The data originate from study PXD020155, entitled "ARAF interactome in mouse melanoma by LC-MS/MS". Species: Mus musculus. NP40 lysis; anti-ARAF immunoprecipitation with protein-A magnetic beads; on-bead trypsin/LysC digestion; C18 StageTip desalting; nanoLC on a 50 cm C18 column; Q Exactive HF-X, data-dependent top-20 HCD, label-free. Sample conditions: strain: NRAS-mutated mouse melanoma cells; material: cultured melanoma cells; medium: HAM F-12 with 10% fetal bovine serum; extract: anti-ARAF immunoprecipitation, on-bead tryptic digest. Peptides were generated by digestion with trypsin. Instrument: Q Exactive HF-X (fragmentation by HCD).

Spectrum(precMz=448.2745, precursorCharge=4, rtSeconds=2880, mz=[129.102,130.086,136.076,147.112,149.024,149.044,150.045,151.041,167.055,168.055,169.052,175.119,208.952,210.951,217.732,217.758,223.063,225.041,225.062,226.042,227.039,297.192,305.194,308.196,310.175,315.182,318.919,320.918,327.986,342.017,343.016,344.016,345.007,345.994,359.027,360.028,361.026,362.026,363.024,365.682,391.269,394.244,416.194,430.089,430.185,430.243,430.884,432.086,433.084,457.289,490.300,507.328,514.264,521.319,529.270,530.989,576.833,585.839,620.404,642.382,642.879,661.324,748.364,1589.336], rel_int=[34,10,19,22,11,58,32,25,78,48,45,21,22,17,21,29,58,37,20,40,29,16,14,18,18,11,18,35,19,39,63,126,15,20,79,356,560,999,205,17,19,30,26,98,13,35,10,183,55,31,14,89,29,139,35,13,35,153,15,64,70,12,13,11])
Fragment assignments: y1 175.119 | b3 297.192 | y7^3 305.194 | b4 394.244 | y7^2 457.289 | b5-NH3 490.300 | b5 507.328 | y9^2 521.319 | y14^3 530.989 | y10-H2O^2 576.833 | y10^2 585.839 | y11^2 642.382 | y11^2 iso1 642.879
Sequence: KAPPLLEGAPFRLKPR [high]
Theoretical neutral mass: 1789.0727 Da
Matched intensity: 15%
Bonds covered: 8 of 15
Protein match: Transcription initiation factor TFIID subunit 6 (Taf6, Q62311)
Precursor neutral mass: 1789.069 Da
Order not fixed by the main ion series: K1-A2, G8-A9, P10-P15